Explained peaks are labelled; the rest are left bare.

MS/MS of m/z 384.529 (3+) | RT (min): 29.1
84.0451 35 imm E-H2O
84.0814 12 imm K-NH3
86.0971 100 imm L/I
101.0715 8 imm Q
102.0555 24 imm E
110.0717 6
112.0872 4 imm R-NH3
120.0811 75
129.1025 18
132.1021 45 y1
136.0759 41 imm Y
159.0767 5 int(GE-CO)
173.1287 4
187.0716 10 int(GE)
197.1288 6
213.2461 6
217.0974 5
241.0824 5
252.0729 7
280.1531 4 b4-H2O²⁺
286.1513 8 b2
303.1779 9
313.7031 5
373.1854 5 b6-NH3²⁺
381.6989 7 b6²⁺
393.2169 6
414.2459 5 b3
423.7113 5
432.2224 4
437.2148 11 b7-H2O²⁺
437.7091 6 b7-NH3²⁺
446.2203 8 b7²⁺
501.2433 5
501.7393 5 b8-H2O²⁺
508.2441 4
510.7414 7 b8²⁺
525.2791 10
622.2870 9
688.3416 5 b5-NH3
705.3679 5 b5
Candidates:
#1 REKYQGEEL	0.99
Formula: C49H78N14O18
Calculated mass: 1150.5619 Da
Intensity explained: 66%
Bond coverage: 6 of 8
Organism: Homo sapiens
Precursor neutral mass: 1150.565 Da

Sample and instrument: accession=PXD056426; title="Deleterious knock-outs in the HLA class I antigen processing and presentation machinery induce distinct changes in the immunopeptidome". Organism: Homo sapiens. The sample: strain: HAP1; material: cultured cells; extract: HLA class I immunopeptides (W6/32 immunoprecipitation). The peptides were measured without protease digestion. Instrument used: Q Exactive HF. Fragmentation used: HCD.